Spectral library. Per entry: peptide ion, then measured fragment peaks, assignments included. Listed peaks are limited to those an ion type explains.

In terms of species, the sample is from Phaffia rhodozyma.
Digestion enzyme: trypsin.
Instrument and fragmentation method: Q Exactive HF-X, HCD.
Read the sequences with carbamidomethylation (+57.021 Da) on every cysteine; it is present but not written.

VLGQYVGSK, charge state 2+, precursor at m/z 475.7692
Masse 129.102 Int. 26 <y1-H2O>
Masse 136.076 Int. 999 <immonium Y>
Masse 147.113 Int. 10 <y1>
Masse 185.165 Int. 31 <a2>
Masse 291.168 Int. 23 <y3>
Masse 341.182 Int. 11 <y6++>
Masse 699.378 Int. 484 <b7-H2O>
Masse 738.378 Int. 42 <y7>
Masse 786.410 Int. 443 <b8-H2O>
Masse 851.460 Int. 12 <y8>
Certainty: 0.98

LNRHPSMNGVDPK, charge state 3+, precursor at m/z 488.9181
Masse 110.072 Int. 76 <immonium H>
Masse 129.102 Int. 293 <y1-H2O>
Masse 130.086 Int. 79 <y1-NH3>
Masse 147.113 Int. 237 <y1>
Masse 226.155 Int. 203 <y2-H2O>
Masse 244.165 Int. 999 <y2>
Masse 258.144 Int. 51 <y5++>
Masse 344.187 Int. 83 <b6-H2O++>
Masse 353.193 Int. 133 <b6++>
Masse 384.235 Int. 136 <b3>
Masse 386.166 Int. 41 <NGVD internal>
Masse 475.735 Int. 50 <b8++>
Masse 493.299 Int. 58 <a4>
Masse 504.241 Int. 114 <b9++>
Masse 521.294 Int. 320 <b4>
Masse 602.780 Int. 39 <b11-NH3++>
Masse 611.293 Int. 178 <b11++>
Certainty: 0.99

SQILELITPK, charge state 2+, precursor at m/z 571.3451
Masse 129.102 Int. 72 <y1-H2O>
Masse 130.087 Int. 27 <y1-NH3>
Masse 147.113 Int. 61 <y1>
Masse 188.103 Int. 36 <a2>
Masse 197.128 Int. 35 <IT-H2O internal>
Masse 198.087 Int. 39 <b2-H2O>
Masse 199.071 Int. 113 <b2-NH3>
Masse 199.180 Int. 59 <IL-CO internal>
Masse 215.139 Int. 38 <IT internal>
Masse 216.098 Int. 999 <b2>
Masse 226.155 Int. 50 <y2-H2O>
Masse 227.175 Int. 49 <IL internal>
Masse 243.134 Int. 63 <LE internal>
Masse 244.165 Int. 297 <y2>
Masse 301.186 Int. 60 <a3>
Masse 312.155 Int. 31 <b3-NH3>
Masse 328.223 Int. 24 <LIT internal>
Masse 329.182 Int. 176 <b3>
Masse 338.207 Int. 23 <ILE-H2O internal>
Masse 345.213 Int. 281 <y3>
Masse 356.217 Int. 132 <ILE internal>
Masse 457.266 Int. 57 <ELIT internal>
Masse 458.297 Int. 47 <y4>
Masse 469.302 Int. 69 <ILEL internal>
Masse 518.823 Int. 23 <y9-H2O++>
Masse 700.424 Int. 199 <y6>
Masse 813.507 Int. 345 <y7>
Masse 926.592 Int. 311 <y8>
Masse 1037.623 Int. 34 <y9-NH3>
Certainty: 0.99

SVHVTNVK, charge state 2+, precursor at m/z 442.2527
Masse 110.071 Int. 307 <immonium H>
Masse 129.102 Int. 239 <y1-H2O>
Masse 130.086 Int. 166 <y1-NH3>
Masse 147.113 Int. 272 <y1>
Masse 159.113 Int. 469 <a2>
Masse 169.097 Int. 118 <b2-H2O>
Masse 187.108 Int. 64 <b2>
Masse 209.140 Int. 99 <VH-CO internal>
Masse 216.097 Int. 42 <TN internal>
Masse 237.134 Int. 184 <VH internal>
Masse 246.181 Int. 62 <y2>
Masse 297.155 Int. 35 <VTN-H2O internal>
Masse 306.156 Int. 121 <b3-H2O>
Masse 315.166 Int. 66 <VTN internal>
Masse 324.166 Int. 256 <b3>
Masse 349.203 Int. 999 <y6++>
Masse 360.224 Int. 50 <y3>
Masse 398.737 Int. 33 <y7++>
Masse 423.235 Int. 78 <b4>
Masse 452.224 Int. 97 <HVTN internal>
Masse 461.271 Int. 236 <y4>
Masse 560.340 Int. 325 <y5>
Masse 620.314 Int. 51 <b6-H2O>
Masse 638.325 Int. 53 <b6>
Masse 697.399 Int. 231 <y6>
Certainty: 0.99